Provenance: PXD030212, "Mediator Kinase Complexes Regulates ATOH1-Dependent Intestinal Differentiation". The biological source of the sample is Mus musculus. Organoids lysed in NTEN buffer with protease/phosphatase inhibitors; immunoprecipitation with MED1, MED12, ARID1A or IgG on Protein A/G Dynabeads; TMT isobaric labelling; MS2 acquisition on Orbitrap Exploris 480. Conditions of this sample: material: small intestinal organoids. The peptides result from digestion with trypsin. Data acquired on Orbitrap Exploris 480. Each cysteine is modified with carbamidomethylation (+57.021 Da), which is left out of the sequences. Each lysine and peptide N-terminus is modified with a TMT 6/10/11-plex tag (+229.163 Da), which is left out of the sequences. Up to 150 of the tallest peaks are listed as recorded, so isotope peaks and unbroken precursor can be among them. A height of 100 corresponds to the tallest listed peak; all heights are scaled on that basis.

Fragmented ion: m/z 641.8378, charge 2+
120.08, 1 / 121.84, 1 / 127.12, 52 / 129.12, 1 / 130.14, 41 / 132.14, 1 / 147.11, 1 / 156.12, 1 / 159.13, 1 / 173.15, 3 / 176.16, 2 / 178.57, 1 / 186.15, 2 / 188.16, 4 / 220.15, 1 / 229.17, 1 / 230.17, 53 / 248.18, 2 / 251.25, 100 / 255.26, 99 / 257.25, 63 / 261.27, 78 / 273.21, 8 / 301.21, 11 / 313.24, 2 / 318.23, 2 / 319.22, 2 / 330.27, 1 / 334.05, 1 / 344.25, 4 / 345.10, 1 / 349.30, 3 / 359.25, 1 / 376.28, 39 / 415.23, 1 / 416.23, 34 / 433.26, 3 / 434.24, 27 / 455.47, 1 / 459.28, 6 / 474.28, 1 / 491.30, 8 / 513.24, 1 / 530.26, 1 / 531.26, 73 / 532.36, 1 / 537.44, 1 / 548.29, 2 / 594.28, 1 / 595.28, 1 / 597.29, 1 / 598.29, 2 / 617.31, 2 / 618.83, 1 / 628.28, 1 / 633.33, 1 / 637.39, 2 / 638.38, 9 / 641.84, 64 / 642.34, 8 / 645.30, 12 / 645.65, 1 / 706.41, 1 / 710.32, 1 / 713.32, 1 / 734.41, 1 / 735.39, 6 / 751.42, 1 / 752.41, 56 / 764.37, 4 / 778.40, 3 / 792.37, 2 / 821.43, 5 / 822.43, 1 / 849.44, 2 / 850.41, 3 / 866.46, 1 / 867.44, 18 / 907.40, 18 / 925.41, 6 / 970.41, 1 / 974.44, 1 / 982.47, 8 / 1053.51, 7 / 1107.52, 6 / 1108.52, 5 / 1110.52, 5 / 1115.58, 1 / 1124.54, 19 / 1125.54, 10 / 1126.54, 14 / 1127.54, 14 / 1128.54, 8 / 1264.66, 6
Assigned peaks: 120.08 (imm F), 127.12 (reporter ion), 130.14 (reporter ion), 230.17 (tag ion), 273.21 (a1+), 301.21 (b1+), 345.10 (internal-DN[+0.9840]N), 359.25 (y1-NH3+), 376.28 (y1+), 416.23 (b2+), 474.28 (y2-NH3+), 491.30 (y2+), 513.24 (b3-H2O+), 531.26 (b3+), 617.31 (a4+), 628.28 (b4-NH3+), 633.33 (precursor-NH3++), 638.38 (y3+), 641.84 (precursor++), 642.34 (precursor++ 13C), 645.30 (b4+), 734.41 (y4-H2O+), 735.39 (y4-NH3+), 752.41 (y4+), 764.37 (a5+), 792.37 (b5+), 850.41 (y5-NH3+), 867.44 (y5+), 907.40 (b6+), 982.47 (y6+)
Top candidate: ADN[+0.9840]NFN[+0.9840]K (very high, 99%)
Mods: deamidation on N3 and deamidation on N6 | Calculated monoisotopic mass: 1281.6607 Da | Precursor error: +0.3 ppm | Intensity explained: 50% | Backbone bonds with an ion: 6 of 6 | Species: Staphylococcus aureus | Precursor neutral mass: 1281.661 Da